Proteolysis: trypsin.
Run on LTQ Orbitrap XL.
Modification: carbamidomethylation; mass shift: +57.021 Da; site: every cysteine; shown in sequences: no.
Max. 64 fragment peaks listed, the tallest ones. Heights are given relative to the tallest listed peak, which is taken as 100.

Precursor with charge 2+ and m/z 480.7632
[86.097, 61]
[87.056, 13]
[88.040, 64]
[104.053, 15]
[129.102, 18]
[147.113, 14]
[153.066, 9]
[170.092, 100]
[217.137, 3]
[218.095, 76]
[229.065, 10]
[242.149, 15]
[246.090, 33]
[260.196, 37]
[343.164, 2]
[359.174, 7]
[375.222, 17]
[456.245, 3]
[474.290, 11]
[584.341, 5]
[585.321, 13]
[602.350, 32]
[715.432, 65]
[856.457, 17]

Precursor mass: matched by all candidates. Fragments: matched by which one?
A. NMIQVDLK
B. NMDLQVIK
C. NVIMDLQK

Option: A; peptide: NMIQVDLK.

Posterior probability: 99%
Assigned peaks: L/I immonium = 86.097 | a1 = 87.056 | D immonium = 88.040 | M immonium = 104.053 | y1-H2O = 129.102 | y1 = 147.113 | a2 = 218.095 | b2-NH3 = 229.065 | int IQ = 242.149 | b2 = 246.090 | y2 = 260.196 | b3 = 359.174 | y3 = 375.222 | int IQVD = 456.245 | y4 = 474.290 | y5-H2O = 584.341 | y5-NH3 = 585.321 | y5 = 602.350 | y6 = 715.432